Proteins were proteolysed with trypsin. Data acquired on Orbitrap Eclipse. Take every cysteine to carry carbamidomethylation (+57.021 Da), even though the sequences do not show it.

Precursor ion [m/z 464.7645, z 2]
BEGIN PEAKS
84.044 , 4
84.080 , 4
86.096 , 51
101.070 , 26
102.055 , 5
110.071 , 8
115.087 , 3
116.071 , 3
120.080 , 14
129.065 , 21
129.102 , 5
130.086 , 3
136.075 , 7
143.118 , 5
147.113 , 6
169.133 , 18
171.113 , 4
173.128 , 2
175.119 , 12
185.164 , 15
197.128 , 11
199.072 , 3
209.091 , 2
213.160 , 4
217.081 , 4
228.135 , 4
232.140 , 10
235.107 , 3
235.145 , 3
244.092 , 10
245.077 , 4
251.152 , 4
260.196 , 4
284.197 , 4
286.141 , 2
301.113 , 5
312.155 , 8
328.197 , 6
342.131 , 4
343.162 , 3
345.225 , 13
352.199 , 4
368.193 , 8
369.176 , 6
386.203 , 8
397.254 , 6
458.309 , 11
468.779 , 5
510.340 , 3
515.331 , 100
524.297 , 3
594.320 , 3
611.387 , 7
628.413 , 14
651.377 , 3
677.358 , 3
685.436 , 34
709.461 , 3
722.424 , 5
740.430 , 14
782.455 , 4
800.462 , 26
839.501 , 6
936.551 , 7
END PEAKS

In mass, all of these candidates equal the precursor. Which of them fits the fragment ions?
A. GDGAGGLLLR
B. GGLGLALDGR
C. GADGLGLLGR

C, namely GADGLGLLGR. Count of matched b and y ions: 3 for A, 3 for B and 11 for C.

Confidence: 99%
Explained peaks:
- Imm-L/I, 86.10
- a2, 101.07
- b2, 129.07
- internal-GL-CO, 143.12
- internal-GL, 171.11
- y1, 175.12
- internal-GLG, 228.14
- y2, 232.14
- b3, 244.09
- internal-LGL, 284.20
- internal-DGL, 286.14
- b4, 301.11
- y3-NH3, 328.20
- internal-DGLG, 343.16
- y3, 345.23
- y4, 458.31
- y5, 515.33
- y6-NH3, 611.39
- y6, 628.41
- y7, 685.44
- y8-H2O, 782.46
- y8, 800.46
Further peaks fit a co-eluting peptide: LVDEPVETLHLK (3+, m/z 464.93): y1 147.11, b2 213.16, y2 260.20, y3 397.25, y4 510.34, y6 740.43, y7 839.50, y8 936.55